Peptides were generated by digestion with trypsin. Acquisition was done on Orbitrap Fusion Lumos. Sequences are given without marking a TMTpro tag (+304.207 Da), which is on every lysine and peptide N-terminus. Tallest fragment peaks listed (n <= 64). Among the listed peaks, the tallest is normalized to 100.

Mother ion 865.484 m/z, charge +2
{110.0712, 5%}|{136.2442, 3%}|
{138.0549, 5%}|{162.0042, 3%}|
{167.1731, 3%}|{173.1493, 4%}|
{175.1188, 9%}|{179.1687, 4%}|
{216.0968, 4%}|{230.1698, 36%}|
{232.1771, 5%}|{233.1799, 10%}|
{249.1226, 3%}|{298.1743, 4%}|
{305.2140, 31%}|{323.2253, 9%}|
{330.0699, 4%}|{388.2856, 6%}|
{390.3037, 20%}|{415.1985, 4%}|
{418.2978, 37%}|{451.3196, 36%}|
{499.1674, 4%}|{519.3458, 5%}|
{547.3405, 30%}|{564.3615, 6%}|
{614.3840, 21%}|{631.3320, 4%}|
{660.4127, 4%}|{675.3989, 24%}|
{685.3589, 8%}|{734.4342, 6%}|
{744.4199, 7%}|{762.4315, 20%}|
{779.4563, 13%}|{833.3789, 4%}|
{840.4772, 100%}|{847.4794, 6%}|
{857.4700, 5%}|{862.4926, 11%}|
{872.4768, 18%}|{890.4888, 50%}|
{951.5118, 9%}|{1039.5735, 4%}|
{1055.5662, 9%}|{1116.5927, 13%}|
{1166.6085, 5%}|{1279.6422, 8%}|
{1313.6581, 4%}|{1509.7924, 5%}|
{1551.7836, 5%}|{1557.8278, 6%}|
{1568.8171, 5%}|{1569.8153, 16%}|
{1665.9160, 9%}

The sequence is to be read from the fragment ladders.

Taking the precursor at m/z 865.484 with its charge of 2+, we get a neutral mass of 1728.953 Da.

The y-ion series, read from the C-terminus, with a start of 19.018 (water plus a proton):
y1 451.3196: +432.3018 = K(+304.21)
y2 614.3840: +163.0644 = Y
y4 840.4772: +226.0932 = a gap consistent with E + P
y6 1055.5662: +215.0890 = a gap consistent with N + T, or Q + S
Subtract the last y ion from the whole peptide (MH+): 674.39 = residues not identified by this step

We read the b series from the N-terminus, starting from a proton (1.007):
b1 418.2978: +417.2905 = L/I with the terminal +304.21
b2 547.3405: +129.0427 = E
b3 675.3989: +128.0584 = Q
b4 762.4315: +87.0326 = S
b5 890.4888: +128.0573 = Q
b7 1116.5927: +226.1039 = a gap consistent with E + P
b8 1279.6422: +163.0495 = Y
Final b -> MH+ less water: 432.31 = K(+304.21)

Together the steps give LEQSQ{226.1039}YK, with each open stretch written as its mass. I and L are not distinguished.

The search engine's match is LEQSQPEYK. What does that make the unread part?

226.1039 = PE (calculated 226.095)
Its calculated mass is 1728.954 Da, and the precursor gives 1728.953.

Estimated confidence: 0.99
Peak annotations: 216.0968 internal QS, 305.2140 whole tag, 390.3037 a(1), 418.2978 b(1), 451.3196 y(1), 519.3458 a(2), 547.3405 b(2), 614.3840 y(2), 675.3989 b(3), 734.4342 a(4), 744.4199 b(4)-H2O, 762.4315 b(4), 840.4772 y(4), 862.4926 a(5), 872.4768 b(5)-H2O, 890.4888 b(5), 951.5118 y(5)-NH3, 1055.5662 y(6), 1116.5927 b(7), 1166.6085 y(7)-NH3, 1279.6422 b(8)